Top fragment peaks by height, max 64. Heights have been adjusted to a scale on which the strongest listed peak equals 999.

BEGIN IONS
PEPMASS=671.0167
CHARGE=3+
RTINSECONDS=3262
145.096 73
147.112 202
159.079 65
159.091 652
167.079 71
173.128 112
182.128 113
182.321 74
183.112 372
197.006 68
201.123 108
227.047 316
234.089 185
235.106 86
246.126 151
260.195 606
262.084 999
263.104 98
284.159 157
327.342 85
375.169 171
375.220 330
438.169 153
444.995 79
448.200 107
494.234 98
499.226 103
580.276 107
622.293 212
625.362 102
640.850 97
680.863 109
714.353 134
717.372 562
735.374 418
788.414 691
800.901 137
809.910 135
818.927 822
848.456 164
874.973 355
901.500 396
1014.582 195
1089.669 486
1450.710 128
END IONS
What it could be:
- TC[Carbamidomethyl]LALDGHQLLAGGEVDLK with an M+1 precursor	high, 90%
Source protein: Pro-epidermal growth factor (EGF, P01133) | Position in protein: 779-797 | Neutral mass: 2010.028 Da (M+1 peak) | Stretches of unproven order: T1-C2, A4-Q9, G13-V16
Explained peaks: 147.11 -> y1 | 260.20 -> y2 | 375.22 -> y3 | 717.37 -> y7 | 788.41 -> y8 | 901.50 -> y9 | 1014.58 -> y10 | 874.97 -> y17(2+) | 262.08 -> b2 | 375.17 -> b3 | 809.91 -> b16-NH3(2+) | 234.09 -> a2 | 438.17 -> int. DGHQ

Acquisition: The biological material was derived from Homo sapiens. Proteins were cut into peptides with trypsin. Fragment ions were generated by HCD.